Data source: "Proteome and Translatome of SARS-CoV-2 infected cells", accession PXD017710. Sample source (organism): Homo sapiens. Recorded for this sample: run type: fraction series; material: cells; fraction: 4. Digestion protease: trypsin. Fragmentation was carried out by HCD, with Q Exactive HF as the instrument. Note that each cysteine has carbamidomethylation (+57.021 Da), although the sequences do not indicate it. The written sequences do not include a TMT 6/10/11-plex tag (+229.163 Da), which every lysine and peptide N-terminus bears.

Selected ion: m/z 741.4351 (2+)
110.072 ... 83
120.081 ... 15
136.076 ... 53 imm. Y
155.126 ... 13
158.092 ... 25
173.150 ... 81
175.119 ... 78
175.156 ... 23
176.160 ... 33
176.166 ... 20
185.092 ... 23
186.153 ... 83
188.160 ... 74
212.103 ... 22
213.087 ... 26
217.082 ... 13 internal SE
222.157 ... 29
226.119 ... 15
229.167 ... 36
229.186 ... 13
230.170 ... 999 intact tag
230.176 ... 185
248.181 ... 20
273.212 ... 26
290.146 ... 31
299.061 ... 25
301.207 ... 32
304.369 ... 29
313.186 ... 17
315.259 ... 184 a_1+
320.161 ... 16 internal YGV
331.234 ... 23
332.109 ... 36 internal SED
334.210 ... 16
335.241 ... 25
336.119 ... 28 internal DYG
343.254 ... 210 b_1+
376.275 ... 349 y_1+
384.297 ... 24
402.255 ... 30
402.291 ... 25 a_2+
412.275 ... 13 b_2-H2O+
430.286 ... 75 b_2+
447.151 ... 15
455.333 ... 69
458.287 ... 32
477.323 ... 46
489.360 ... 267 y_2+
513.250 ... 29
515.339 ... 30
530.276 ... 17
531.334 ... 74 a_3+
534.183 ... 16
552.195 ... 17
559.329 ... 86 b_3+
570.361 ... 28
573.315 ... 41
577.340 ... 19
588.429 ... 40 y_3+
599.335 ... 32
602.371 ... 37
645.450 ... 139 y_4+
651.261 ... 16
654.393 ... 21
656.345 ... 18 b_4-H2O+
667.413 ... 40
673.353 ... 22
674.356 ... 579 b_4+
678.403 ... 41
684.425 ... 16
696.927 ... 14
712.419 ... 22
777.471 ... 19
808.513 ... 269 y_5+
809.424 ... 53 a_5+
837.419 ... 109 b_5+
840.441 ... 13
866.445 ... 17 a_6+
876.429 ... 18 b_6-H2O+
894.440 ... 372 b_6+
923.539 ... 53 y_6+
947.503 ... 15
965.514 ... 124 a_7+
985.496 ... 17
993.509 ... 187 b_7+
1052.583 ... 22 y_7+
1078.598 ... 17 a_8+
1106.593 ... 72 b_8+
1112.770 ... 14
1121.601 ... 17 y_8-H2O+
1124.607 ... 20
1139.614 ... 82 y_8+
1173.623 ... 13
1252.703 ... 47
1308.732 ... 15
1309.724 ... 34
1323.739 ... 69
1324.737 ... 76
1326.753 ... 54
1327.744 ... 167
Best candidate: LSEDYGVLK (confident)
Modified residues: only the fixed ones | Calculated monoisotopic mass: 1480.8543 Da | Bond coverage: 8 of 8 | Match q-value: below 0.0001